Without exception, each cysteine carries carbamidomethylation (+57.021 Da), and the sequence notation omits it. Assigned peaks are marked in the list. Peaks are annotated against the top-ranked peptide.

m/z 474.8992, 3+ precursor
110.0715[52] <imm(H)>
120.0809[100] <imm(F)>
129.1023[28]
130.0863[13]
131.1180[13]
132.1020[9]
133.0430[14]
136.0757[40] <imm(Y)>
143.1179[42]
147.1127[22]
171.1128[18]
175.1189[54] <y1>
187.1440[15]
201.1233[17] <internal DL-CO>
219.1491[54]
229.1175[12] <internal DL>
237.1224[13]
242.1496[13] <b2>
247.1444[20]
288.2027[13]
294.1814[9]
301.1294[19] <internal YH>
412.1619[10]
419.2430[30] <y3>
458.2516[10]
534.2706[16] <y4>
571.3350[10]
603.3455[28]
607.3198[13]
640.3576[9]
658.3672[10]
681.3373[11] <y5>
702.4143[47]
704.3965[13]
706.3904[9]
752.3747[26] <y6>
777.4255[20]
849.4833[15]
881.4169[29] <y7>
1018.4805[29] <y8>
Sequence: LQYHEAFDLMR
Certainty: 0.99
Theoretical neutral mass: 1421.6762 Da
Mass error: -0.3 ppm
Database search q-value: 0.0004
Order taken from the database: L1-Q2, L9-M10

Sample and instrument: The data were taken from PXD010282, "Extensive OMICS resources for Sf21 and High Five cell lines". Organisms in this study: Spodoptera frugiperda and Trichoplusia ni. Sample details: strain: Sf21; material: cells; extract: tryptic peptides, high pH reversed-phase prefractionated; method: MaxQuant Andromeda peak list, HCD FTMS. Digestion was done with trypsin. Charge deconvolution was applied to those fragments whose charge was readable.